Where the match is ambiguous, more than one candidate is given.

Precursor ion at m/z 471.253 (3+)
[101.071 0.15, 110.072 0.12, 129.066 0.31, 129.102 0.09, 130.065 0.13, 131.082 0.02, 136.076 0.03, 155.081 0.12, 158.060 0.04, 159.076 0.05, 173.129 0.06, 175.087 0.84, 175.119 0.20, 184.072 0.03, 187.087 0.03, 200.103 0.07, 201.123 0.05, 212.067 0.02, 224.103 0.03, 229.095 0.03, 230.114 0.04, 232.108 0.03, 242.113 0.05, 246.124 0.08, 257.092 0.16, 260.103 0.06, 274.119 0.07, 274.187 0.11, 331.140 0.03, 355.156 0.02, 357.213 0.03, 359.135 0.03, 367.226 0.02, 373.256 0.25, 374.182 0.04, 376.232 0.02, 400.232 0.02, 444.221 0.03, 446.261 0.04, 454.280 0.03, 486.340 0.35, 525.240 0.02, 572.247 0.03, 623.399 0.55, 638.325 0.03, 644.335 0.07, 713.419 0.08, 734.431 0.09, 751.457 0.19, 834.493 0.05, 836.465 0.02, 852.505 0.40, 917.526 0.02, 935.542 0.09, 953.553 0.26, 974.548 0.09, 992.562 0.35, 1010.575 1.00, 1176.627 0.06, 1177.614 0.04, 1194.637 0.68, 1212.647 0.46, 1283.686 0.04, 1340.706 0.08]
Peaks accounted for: [(175.119, "y1 +R"), (274.187, "y2 +V"), (373.256, "y3 +V"), (486.340, "y4 +L"), (623.399, "y5 +H"), (751.457, "y6 +Q"), (376.232, "y6++"), (852.505, "y7 +T"), (953.553, "y8 +T"), (1010.575, "y9 +G"), (1212.647, "y10 +W(ox)"), (1283.686, "y11 +A"), (1340.706, "y12 +G"), (129.066, "b2 +AG"), (200.103, "b3 +A"), (734.431, "y6-NH3"), (834.493, "y7-H2O"), (935.542, "y8-H2O"), (992.562, "y9-H2O"), (1194.637, "y10-H2O"), (101.071, "a2"), (131.082, "int(GT-CO)"), (159.076, "int(GT)"), (230.114, "int(TQ)"), (232.108, "int(W(ox)G-CO)"), (246.124, "int(AW(ox)-CO)"), (260.103, "int(W(ox)G)"), (274.119, "int(AW(ox))"), (331.140, "int(GAW(ox))"), (110.072, "immonium H")]
Sequence: AGAW(ox)GTTQHLVVR
Confidence: highly likely
Other possibilities: none close
Molecular formula: C62H98N20O18
Bonds covered: 12 of 12
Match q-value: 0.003

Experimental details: In terms of species, the sample is from Candidatus Nitrosocaldus cavascurensis. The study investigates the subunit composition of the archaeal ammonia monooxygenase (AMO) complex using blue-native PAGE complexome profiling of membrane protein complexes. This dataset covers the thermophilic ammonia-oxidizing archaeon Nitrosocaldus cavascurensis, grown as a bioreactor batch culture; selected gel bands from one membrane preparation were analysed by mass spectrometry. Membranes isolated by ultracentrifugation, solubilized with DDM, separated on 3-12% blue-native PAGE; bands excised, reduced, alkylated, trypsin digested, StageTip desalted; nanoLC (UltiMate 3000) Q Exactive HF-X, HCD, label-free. Recorded for this sample: material: cell membrane fraction; medium: freshwater medium with 1 mM ammonium chloride and 1 mM pyruvate; setting: bioreactor batch culture at 68 °C, pH 7.0; extract: n-dodecyl-beta-D-maltoside solubilized membrane proteins, blue-native PAGE gel bands. Enzymatic digestion was performed using trypsin. Processing: isotope clusters collapsed and converted to charge 1; other peaks left as measured.